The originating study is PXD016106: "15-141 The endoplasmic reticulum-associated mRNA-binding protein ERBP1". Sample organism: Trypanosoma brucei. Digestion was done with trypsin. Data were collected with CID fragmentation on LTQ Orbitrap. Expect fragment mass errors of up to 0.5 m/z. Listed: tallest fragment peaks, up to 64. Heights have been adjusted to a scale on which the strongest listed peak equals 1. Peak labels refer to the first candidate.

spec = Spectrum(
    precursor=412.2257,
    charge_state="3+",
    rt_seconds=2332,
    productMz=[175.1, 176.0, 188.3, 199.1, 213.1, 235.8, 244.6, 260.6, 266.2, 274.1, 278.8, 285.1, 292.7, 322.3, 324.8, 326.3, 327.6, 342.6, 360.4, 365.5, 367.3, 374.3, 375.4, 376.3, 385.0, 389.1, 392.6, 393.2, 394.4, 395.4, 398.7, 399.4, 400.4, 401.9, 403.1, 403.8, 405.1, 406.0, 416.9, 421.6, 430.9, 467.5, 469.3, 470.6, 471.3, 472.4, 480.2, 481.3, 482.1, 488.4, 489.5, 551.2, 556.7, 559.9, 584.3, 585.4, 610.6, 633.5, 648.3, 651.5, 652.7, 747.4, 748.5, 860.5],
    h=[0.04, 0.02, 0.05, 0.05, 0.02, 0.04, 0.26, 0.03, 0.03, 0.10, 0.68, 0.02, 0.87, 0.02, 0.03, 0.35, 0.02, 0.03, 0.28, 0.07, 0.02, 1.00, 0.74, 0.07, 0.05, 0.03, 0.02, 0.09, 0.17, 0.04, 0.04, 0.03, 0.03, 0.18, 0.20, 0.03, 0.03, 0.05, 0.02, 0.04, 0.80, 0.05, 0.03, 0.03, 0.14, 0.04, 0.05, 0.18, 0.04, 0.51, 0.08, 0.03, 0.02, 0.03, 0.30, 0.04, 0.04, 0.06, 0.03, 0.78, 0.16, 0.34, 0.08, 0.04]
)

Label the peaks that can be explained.
375.4	y3
488.4	y4
651.5	y5
326.3	y5 2+
471.3	b4
584.3	b5
292.7	b5 2+
747.4	b6
374.3	b6 2+
860.5	b7
430.9	b7 2+
481.3	b8 2+
376.3	y3 isotope
472.4	b4 isotope
489.5	y4 isotope
585.4	b5 isotope
652.7	y5 isotope
748.5	b6 isotope

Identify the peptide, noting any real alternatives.
1) SHM(ox)VLYITVR | very strong

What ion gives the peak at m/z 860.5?
mz=860.5; ion=b7; description=the first 7 residues (SHMVLYI), charge 1+